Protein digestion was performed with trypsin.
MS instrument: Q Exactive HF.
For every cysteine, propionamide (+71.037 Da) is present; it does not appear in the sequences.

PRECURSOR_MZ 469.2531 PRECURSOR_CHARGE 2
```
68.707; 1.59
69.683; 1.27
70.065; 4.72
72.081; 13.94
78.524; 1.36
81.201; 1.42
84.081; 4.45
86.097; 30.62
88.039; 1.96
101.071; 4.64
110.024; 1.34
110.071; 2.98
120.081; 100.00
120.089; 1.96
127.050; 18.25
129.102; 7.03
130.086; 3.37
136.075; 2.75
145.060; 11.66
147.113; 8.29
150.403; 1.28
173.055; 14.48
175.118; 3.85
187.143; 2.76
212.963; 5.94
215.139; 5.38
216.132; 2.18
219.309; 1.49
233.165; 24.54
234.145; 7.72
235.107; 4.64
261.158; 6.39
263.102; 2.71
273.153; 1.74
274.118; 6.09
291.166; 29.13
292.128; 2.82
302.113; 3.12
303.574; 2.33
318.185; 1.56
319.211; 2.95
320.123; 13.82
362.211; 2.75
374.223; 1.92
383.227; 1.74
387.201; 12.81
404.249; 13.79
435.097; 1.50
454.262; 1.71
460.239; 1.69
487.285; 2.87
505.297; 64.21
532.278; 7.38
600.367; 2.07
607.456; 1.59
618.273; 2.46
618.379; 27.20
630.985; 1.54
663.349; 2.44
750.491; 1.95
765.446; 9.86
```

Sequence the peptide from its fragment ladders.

The neutral mass of the precursor (m/z 469.2531, 2+) is 936.492 Da.

y series (read from the C-terminus; start 19.018, water plus a proton):
y1 147.113: +128.095 = K
y2 234.145: +87.032 = S
y3 291.166: +57.021 = G
y4 404.249: +113.083 = L/I
y5 505.297: +101.048 = T
y6 618.379: +113.082 = L/I
y7 765.446: +147.067 = F
Mass difference, last y ion to MH+: 172.05 = maybe D + G; order not shown

b series | from N-terminus | start H+ (1.007):
b2 173.055: +172.048 = maybe D + G; order not shown
b3 320.123: +147.068 = F

The steps fix [172.048]FLTLGSK, where a mass stands for residues that they leave open. Leu and Ile weigh the same, so both are written L.

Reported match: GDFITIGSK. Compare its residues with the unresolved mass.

172.048: GD, 172.048 by calculation
Total: 936.492 Da calculated, 936.492 Da from the precursor.

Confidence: high, 99%
Interpreted peaks: 84.08 imm K-NH3; 86.10 imm L/I; 88.04 imm D; 120.08 imm F; 129.10 y_1-H2O; 130.09 y_1-NH3; 145.06 a_2; 147.11 y_1; 173.06 b_2; 187.14 int(IT-CO); 215.14 int(IT); 216.13 y_2-H2O; 233.17 int(FI-CO); 234.15 y_2; 235.11 int(DF-CO); 261.16 int(FI); 263.10 int(DF); 273.15 y_3-H2O; 291.17 y_3; 292.13 a_3; 302.11 b_3-H2O; 320.12 b_3; 374.22 y_7-H2O++; 383.23 y_7++; 404.25 y_4; 487.29 y_5-H2O; 505.30 y_5; 600.37 y_6-H2O; 618.38 y_6; 765.45 y_7